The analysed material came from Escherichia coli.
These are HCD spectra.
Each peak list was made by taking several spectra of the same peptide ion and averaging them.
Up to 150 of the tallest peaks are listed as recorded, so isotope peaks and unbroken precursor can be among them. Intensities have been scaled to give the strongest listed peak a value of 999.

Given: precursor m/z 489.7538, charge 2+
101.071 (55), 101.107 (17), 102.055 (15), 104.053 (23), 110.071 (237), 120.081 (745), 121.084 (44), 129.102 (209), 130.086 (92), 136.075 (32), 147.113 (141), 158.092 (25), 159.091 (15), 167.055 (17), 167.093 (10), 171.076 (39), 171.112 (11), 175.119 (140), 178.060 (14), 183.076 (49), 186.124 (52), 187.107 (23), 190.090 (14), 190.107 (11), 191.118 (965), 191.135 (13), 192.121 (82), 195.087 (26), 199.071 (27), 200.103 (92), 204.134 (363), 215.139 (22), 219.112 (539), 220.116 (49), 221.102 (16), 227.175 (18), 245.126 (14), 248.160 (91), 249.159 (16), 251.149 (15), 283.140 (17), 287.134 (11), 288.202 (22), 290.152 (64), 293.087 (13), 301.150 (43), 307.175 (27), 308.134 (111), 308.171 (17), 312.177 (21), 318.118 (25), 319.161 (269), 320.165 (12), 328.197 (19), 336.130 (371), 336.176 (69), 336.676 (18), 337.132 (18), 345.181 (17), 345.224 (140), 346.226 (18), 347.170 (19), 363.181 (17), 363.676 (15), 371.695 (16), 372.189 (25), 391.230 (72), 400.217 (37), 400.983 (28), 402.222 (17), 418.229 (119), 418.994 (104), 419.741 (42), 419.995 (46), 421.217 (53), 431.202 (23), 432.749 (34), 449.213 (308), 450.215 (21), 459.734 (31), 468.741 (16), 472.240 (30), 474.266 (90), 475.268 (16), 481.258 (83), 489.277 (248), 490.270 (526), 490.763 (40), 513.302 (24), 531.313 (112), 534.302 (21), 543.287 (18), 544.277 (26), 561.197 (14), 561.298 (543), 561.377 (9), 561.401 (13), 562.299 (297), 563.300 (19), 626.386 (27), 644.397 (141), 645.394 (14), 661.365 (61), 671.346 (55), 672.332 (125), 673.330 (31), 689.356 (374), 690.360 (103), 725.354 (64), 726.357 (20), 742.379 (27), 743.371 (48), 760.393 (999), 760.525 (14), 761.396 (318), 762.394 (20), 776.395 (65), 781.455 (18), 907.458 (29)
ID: AFAQSEGLR
Confidence: confident, 99%
Modifications: none
Theoretical neutral mass: 977.4930 Da
Intensity explained: 55%
Identified fragments:
760.393: y7
191.118: a2
120.081: imm F
561.298: y5
219.112: b2
689.356: y6
761.396: y7 iso1
562.299: y5 iso1
345.224: y3
175.119: y1
672.332: y6-NH3
690.360: y6 iso1
200.103: int(AQ)
474.266: y4
192.121: a2 iso1
336.176: y6-H2O^2
290.152: b3
671.346: y6-H2O
101.071: imm Q
220.116: b2 iso1
743.371: y7-NH3
121.084: imm F iso1
673.330: y6-NH3 iso1
907.458: y8
742.379: y7-H2O
544.277: y5-NH3
372.189: y7-NH3^2
158.092: y1-NH3
288.202: y2
762.394: y7 iso2
328.197: y3-NH3
347.170: int(FAQ)
563.300: y5 iso2
543.287: y5-H2O
346.226: y3 iso1
336.676: y6-H2O^2 iso1
345.181: y6^2
371.695: y7-H2O^2
475.268: y4 iso1
102.055: imm E
171.112: int(GL)
287.134: int(AQS)